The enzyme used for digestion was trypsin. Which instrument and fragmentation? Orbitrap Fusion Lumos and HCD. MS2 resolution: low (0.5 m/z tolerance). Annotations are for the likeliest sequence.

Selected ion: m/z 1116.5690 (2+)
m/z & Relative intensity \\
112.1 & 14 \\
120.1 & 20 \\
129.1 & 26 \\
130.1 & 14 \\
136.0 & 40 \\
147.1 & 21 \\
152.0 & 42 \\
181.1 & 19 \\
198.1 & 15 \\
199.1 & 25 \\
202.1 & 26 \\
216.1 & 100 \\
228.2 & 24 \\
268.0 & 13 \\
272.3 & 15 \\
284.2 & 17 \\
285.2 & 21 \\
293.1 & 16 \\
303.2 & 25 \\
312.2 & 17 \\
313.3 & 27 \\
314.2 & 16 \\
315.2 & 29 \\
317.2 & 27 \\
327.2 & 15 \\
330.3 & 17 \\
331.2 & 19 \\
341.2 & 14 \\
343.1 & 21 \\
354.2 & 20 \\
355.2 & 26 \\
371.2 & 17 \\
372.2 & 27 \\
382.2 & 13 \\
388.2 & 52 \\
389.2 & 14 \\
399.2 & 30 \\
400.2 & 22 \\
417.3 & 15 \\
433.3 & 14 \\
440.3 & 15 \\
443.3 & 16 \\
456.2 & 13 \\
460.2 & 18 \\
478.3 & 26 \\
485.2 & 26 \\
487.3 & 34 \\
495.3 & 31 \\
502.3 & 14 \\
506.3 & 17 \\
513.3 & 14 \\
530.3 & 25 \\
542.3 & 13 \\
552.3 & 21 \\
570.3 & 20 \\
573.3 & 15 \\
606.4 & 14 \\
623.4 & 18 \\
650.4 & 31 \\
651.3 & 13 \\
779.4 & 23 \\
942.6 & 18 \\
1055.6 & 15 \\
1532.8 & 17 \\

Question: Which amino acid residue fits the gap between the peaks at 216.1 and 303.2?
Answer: The gap equals 87.1 and corresponds to serine (S), which has a residue mass of 87.0.

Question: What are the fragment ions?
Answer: 147.1 [y1 +K], 317.2 [y3 +GL], 388.2 [y4 +A], 487.3 [y5 +V], 650.4 [y6 +Y], 779.4 [y7 +E], 942.6 [y8 +Y], 1055.6 [y9 +L], 1532.8 [y13], 216.1 [b2 +SQ], 303.2 [b3 +S], 417.3 [b4 +N], 530.3 [b5 +L], 129.1 [y1-H2O], 371.2 [y4-NH3], 198.1 [b2-H2O], 199.1 [b2-NH3], 285.2 [b3-H2O], 399.2 [b4-H2O], 513.3 [b5-NH3], 570.3 [b6-NH3], 502.3 [a5], 120.1 [imm F], 136.0 [imm Y], 651.3 [y6 13C]

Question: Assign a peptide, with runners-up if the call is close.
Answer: SQSNLGITFNDLYEYVAGLK
Confidence: high, 99%
Could also be: nothing close

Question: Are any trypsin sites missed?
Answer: Zero.